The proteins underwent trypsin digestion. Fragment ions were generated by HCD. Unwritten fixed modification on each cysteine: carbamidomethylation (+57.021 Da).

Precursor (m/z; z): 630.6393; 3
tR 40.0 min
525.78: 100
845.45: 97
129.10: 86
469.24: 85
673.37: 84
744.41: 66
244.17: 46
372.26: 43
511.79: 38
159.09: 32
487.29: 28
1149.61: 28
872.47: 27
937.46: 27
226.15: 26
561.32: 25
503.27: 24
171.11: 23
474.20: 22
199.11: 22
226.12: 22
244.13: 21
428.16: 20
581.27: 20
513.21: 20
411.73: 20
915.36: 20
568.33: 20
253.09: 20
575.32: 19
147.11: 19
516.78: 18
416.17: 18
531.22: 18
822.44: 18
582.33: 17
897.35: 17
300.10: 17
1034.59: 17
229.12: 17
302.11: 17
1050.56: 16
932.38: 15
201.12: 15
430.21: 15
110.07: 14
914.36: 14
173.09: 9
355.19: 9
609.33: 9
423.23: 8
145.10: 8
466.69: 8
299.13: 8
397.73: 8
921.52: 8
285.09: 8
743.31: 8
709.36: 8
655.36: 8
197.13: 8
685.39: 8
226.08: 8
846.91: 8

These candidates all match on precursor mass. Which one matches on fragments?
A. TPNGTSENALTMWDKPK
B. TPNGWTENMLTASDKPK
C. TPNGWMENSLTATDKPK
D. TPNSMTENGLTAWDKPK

TPNSMTENGLTAWDKPK (D). Totals of matched b and y ions: 6 for A, 5 for B, 5 for C and 11 for D.

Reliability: 99%
Annotated peaks:
* 147.11 = y1
* 244.17 = y2
* 372.26 = y3
* 487.29 = y4
* 673.37 = y5
* 744.41 = y6
* 845.45 = y7
* 423.23 = y7^2+
* 199.11 = b2
* 531.22 = b5
* 932.38 = b9
* 129.10 = y1-H2O
* 226.15 = y2-H2O
* 655.36 = y5-H2O
* 513.21 = b5-H2O
* 743.31 = b7-H2O
* 914.36 = b9-H2O
* 171.11 = a2
* 299.13 = internal PNS
* 430.21 = internal WDK
* 474.20 = internal TAWD
* 159.09 = Imm-W